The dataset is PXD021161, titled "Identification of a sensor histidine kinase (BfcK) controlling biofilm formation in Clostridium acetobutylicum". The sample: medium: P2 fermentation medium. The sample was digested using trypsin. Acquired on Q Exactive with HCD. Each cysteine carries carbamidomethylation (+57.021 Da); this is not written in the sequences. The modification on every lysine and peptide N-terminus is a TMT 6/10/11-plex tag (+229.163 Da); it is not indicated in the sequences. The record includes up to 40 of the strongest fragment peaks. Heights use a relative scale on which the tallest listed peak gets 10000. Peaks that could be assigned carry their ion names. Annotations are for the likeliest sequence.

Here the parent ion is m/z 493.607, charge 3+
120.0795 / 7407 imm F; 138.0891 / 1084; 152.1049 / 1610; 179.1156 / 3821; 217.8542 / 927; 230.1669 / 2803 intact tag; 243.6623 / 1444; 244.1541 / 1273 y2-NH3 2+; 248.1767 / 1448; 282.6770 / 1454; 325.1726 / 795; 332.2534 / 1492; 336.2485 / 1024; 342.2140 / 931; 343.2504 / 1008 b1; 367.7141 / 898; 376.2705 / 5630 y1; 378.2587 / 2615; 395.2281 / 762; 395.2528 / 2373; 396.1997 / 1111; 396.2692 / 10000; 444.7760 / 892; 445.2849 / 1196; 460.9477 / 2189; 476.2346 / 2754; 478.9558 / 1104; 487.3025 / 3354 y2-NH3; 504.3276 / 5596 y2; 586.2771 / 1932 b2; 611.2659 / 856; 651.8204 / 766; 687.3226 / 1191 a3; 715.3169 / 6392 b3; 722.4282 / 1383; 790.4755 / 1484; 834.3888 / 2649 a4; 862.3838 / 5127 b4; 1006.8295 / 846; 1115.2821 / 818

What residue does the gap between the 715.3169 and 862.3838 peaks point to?
The gap amounts to 147.0669; the matching residue is phenylalanine (F) at residue mass 147.0684.

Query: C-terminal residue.
Lysine, written K.

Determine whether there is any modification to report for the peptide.
Yes, namely phosphorylation on Y2.

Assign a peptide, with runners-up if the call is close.
LY(ph)EFIQK
Certainty: 0.99